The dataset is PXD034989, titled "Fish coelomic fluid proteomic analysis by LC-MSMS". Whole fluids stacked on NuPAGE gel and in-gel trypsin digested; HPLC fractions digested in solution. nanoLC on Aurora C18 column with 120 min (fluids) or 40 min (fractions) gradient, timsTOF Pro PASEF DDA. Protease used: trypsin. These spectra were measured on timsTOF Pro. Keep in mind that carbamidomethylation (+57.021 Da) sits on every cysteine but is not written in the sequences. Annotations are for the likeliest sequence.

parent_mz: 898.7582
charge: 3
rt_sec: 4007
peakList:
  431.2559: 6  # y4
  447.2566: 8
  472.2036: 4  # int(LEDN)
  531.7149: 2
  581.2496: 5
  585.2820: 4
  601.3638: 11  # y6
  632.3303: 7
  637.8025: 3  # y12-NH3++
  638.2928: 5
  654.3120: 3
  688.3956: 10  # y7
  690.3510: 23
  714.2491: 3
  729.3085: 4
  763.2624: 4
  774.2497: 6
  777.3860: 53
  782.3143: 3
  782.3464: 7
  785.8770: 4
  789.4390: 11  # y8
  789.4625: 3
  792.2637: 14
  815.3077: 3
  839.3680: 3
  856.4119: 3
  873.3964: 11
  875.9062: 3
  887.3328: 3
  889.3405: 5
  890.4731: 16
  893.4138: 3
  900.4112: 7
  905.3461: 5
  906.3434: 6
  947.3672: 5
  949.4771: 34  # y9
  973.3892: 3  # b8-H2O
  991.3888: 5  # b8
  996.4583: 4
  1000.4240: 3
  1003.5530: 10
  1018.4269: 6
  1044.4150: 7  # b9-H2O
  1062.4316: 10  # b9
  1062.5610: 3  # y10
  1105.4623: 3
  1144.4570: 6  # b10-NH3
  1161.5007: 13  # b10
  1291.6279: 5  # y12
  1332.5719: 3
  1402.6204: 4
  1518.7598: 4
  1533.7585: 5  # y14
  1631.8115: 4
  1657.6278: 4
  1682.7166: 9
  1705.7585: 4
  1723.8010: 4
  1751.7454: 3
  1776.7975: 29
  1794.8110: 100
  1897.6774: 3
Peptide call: IAQEQCCTAVLEDNICTSGINVAK
Confidence: probable
PTMs: only the fixed ones | Formula: C109H184N32O41S3 | Explained intensity: 24% | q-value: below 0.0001 | Measured neutral mass: 2693.253 Da | Residues the ladder does not order: I1-T8, L11-E12, D13-N14, G19-I20, N21-K24